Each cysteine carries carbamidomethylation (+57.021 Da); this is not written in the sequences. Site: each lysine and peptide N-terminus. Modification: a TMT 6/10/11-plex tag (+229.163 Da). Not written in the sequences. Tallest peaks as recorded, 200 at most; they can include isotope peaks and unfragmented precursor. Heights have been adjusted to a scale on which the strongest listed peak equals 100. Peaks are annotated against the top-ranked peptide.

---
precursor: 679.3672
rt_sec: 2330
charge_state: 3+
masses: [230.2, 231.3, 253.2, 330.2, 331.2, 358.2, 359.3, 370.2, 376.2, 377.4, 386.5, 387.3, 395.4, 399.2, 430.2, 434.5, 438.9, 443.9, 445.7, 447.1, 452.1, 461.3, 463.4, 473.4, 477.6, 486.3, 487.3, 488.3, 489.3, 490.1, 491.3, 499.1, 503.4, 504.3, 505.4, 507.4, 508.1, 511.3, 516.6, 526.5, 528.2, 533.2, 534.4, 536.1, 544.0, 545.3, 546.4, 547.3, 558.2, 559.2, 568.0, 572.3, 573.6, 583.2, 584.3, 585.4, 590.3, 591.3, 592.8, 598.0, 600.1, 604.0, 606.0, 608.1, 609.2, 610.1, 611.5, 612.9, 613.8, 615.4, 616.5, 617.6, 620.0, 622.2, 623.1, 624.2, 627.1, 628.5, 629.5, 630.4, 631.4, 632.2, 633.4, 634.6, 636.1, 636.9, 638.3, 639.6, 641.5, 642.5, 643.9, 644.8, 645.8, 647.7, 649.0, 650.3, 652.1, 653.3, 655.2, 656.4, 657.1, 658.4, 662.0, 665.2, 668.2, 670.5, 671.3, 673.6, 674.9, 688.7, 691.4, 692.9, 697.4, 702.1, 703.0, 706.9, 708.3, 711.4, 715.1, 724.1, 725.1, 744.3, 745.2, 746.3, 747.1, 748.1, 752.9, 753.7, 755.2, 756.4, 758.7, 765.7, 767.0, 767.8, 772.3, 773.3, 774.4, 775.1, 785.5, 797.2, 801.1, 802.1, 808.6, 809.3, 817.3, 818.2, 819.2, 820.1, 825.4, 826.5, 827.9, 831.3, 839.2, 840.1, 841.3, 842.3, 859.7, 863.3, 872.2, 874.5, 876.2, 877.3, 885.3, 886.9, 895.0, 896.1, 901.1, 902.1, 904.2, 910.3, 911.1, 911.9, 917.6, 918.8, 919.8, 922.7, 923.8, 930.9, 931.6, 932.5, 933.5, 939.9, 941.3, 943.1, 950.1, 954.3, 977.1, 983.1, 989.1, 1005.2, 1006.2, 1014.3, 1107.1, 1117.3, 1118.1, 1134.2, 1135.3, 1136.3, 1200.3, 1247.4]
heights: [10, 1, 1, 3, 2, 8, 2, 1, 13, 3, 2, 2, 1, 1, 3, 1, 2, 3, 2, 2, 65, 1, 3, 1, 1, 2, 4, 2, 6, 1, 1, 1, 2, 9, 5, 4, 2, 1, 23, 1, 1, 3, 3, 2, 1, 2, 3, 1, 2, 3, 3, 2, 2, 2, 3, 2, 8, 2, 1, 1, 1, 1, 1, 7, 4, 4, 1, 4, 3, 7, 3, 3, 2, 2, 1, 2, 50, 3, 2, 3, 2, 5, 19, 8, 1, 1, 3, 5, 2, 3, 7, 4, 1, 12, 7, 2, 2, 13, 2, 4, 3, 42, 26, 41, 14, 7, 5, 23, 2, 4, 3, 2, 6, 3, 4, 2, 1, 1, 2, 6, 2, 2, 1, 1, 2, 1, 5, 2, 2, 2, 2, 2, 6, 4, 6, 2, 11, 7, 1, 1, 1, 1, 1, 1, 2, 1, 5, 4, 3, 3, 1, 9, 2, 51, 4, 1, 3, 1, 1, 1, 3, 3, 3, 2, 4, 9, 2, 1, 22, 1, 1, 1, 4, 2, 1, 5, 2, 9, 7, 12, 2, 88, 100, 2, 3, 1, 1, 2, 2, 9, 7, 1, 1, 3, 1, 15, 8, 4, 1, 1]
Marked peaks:
mz,ion
376.2,y1 +K
504.3,y2 +Q
633.4,y3 +E
452.1,y5(2+) +LR
774.4,y11(2+)
840.1,y12(2+) +M
489.3,b2 +QM
590.3,b3 +T
691.4,b4 +T
516.6,y6(2+) or y11(3+)
831.3,b12(2+) or y12-H2O(2+)
377.4,y1 isotope
490.1,b2 isotope
591.3,b3 isotope
Ranking: {"QMTTQGEELREQK": "99%"}
Molecular formula: C79[13C]8H148N22[15N]2O29S; Bond coverage: 8 of 12; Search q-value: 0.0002; Protein match: Golgin subfamily A member 4 (GOLGA4, Q13439); Location: 393-405; Organism: Homo sapiens; Observed mass: 2035.080 Da; Order not shown by the fragments: Q5-E8, L9-R10

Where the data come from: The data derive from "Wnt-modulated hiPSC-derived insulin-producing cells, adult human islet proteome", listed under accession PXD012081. The sample originates from Homo sapiens. Sample conditions: run type: fraction series; material: hiPSC-derived pancreatic endocrine cells and adult pancreatic islets (mixed in TMT pool); extract: basic pH reversed-phase peptide fraction. Proteins were subjected to digestion with trypsin. Mass spectrometer Orbitrap Fusion, fragmentation CID. Fragment tolerance: 0.5 m/z.